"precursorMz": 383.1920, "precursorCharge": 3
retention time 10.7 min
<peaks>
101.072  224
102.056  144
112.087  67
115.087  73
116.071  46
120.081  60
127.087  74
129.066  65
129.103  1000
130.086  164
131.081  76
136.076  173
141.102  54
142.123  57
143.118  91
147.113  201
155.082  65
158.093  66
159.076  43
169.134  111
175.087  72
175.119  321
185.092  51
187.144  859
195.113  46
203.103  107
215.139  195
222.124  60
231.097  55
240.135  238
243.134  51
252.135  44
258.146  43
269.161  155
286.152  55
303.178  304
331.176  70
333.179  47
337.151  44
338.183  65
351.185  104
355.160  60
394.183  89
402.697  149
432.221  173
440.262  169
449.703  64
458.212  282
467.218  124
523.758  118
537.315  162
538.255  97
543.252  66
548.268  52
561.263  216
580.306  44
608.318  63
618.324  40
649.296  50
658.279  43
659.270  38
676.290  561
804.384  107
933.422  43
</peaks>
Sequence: TLEKDEEQR (high, 99%)
Formula: C46H78N14O20; Calculated mass: 1146.5517 Da; Error: +2.2 ppm; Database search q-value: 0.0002; Protein's organism: Chlorella vulgaris; Order not fixed by the main ion series: none
Interpreted peaks: 175.119 = y1, 303.178 = y2, 432.221 = y3, 561.263 = y4, 676.290 = y5, 804.384 = y6, 402.697 = y6++, 933.422 = y7, 467.218 = y7++, 523.758 = y8++, 215.139 = b2, 158.093 = y1-NH3, 286.152 = y2-NH3, 543.252 = y4-H2O, 658.279 = y5-H2O, 659.270 = y5-NH3, 394.183 = y6-NH3++, 458.212 = y7-H2O++, 187.144 = a2, 240.135 = int EK-H2O, 243.134 = int LE, 258.146 = int EK, 101.072 = Q immonium, 102.056 = E immonium, 112.087 = R-NH3 immonium

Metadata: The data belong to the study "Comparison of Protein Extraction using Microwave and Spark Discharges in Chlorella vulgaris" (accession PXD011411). Sample from Chlorella vulgaris. Experimental condition: material: whole cells; treatment: spark discharge; extract: pellet; time: directly processed. The peptides come from proteins digested with trypsin. Instrument: Q Exactive (fragmentation by HCD).